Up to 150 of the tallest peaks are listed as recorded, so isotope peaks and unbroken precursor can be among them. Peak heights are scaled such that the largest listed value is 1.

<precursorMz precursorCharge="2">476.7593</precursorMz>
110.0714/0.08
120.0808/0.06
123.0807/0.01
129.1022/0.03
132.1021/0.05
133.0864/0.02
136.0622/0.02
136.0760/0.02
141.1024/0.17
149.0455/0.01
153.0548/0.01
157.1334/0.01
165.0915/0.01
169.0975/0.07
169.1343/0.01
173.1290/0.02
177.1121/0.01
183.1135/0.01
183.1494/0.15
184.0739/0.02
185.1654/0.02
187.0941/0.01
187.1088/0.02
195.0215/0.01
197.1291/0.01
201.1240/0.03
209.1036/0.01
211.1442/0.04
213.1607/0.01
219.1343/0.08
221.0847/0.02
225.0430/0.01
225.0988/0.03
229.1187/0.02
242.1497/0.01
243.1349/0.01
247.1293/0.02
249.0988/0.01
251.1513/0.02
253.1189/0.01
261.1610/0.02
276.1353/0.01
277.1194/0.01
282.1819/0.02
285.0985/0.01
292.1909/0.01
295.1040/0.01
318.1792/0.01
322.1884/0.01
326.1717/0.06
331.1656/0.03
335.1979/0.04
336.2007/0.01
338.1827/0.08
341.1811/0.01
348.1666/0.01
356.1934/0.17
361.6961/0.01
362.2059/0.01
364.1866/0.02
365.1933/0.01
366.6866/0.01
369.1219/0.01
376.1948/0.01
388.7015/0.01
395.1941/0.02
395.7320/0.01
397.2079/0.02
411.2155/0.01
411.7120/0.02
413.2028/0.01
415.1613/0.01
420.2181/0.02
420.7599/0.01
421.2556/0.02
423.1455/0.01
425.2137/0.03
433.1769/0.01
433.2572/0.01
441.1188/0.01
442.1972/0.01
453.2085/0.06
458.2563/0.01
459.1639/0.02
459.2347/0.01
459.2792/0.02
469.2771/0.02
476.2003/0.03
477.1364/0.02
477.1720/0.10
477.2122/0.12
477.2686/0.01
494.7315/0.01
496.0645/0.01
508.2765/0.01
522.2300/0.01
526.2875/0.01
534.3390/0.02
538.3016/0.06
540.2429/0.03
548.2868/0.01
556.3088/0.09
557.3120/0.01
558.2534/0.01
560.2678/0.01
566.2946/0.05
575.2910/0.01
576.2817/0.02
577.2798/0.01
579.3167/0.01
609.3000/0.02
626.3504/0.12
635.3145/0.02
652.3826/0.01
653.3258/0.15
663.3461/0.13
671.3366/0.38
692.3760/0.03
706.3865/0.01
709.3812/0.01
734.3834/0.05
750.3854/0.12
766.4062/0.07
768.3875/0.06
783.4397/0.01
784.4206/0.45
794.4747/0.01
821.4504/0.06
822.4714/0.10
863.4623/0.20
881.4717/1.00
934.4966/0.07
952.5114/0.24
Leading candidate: APLDSIHSL
Est. probability: 0.99
Mass error: +1.6 ppm
Explained intensity: 66%
Cleavages seen: 8 of 8
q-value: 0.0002
Species: Homo sapiens
Neutral mass: 951.504 Da
Assigned peaks: 110.0714 immonium H, 132.1021 y1+, 141.1024 a2+, 169.0975 b2+, 183.1494 int PL-CO, 201.1240 y2-H2O+, 211.1442 int PL, 219.1343 y2+, 225.0988 int HS, 229.1187 int LD, 251.1513 int IH, 282.1819 b3+, 326.1717 int PLD, 338.1827 y3-H2O+, 356.1934 y3+, 397.2079 b4+, 411.2155 b8++, 413.2028 int PLDS, 425.2137 int SIHS, 453.2085 int DSIH, 469.2771 y4+, 526.2875 int PLDSI, 538.3016 y5-H2O+, 556.3088 y5+, 557.3120 y5+ 13C, 579.3167 b6-H2O+, 653.3258 y6-H2O+, 663.3461 int PLDSIH, 671.3366 y6+, 706.3865 a7+, 734.3834 b7+, 766.4062 y7-H2O+, 784.4206 y7+, 863.4623 y8-H2O+, 881.4717 y8+, 952.5114 precursor+

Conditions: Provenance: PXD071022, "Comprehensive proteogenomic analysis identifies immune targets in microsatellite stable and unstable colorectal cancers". Species sampled: Homo sapiens. Sample details: material: primary tumor tissue (colon); clinical group: colorectal adenocarcinoma; extract: HLA class I peptides (W6/32 immunoprecipitation). Was there a digestion step? No, the peptides were measured without protease treatment. Which instrument? Orbitrap Ascend.